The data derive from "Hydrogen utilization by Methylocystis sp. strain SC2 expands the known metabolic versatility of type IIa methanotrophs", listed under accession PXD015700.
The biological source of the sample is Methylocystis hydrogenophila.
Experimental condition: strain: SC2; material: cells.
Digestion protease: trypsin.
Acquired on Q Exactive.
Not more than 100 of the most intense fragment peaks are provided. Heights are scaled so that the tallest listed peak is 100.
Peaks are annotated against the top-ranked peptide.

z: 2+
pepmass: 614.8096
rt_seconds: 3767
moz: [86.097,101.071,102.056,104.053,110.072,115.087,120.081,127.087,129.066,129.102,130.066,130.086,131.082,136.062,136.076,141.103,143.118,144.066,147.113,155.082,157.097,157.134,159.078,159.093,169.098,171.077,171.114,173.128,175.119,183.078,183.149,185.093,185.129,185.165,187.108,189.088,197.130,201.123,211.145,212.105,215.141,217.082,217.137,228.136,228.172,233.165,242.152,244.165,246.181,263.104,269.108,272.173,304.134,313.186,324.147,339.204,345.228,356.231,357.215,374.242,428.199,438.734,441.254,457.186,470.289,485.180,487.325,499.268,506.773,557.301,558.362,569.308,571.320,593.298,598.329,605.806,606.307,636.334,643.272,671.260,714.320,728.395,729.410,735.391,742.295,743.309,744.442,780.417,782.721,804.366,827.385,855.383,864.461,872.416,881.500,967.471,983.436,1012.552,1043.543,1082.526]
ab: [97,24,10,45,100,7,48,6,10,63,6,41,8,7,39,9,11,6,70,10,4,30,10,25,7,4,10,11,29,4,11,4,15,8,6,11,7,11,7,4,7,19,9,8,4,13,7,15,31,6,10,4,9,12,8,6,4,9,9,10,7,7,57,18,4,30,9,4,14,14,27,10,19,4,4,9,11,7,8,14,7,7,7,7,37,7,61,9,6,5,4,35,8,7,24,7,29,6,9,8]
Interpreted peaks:
y1 147.113
y2 246.181
y3 374.242
y4 487.325
y5 558.362
y6 744.442
y7 881.500
y7++ 441.254
y8++ 506.773
y9++ 557.301
b2 217.082
b4 485.180
b5 671.260
b6 742.295
b7 855.383
b7++ 428.199
b8 983.436
y1-H2O 129.102
y1-NH3 130.086
y2-H2O 228.172
y3-H2O 356.231
y3-NH3 357.215
a2 189.088
a4 457.186
a7 827.385
precursor-H2O++ 605.806
int. AL-CO 157.134
int. AL 185.129
int. QV 228.136
int. LQ 242.152
int. MH 269.108
int. ALQ 313.186
int. HW 324.147
int. WALQ 499.268
imm. L/I 86.097
imm. Q 101.071
imm. M 104.053
imm. H 110.072
imm. W 159.093
precursor-H2O++ isotope 606.307
Peptide: DTMHWALQVK
Confidence: 99%
Competing matches: none
Modified residues: none
Precursor error: -1.9 ppm
Explained intensity: 66%
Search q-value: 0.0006
Order not fixed by the main ion series: none